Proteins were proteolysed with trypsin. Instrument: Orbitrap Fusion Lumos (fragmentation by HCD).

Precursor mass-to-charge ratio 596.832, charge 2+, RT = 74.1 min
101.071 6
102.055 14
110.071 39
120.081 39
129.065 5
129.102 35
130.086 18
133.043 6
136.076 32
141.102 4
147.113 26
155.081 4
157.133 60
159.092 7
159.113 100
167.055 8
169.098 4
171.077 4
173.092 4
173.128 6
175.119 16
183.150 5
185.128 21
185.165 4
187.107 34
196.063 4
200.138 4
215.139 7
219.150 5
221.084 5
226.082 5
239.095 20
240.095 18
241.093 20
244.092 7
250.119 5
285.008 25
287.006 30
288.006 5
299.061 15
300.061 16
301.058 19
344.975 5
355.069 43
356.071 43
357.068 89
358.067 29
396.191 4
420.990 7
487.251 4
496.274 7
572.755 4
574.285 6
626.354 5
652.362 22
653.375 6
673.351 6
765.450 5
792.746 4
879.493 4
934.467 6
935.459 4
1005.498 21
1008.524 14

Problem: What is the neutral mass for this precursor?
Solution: In daltons, 1191.649, from (m/z − 1.00728) × 2.

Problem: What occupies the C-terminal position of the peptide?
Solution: Lysine (K)

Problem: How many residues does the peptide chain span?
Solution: Residues: 11.

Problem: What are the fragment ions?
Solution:
y1 +K	147.113
y4 +SYV	496.274
y6 +GV	652.362
y7 +L	765.450
y8 +N	879.493
y9 +E	1008.524
b2 +AI	185.128
y1-H2O	129.102
y1-NH3	130.086
a2	157.133
E immonium	102.055
Y immonium	136.076

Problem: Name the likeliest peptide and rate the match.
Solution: AIENLGVSYVK (near certain, 99%)

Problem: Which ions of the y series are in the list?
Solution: y1, y4, y6, y7, y8 and y9.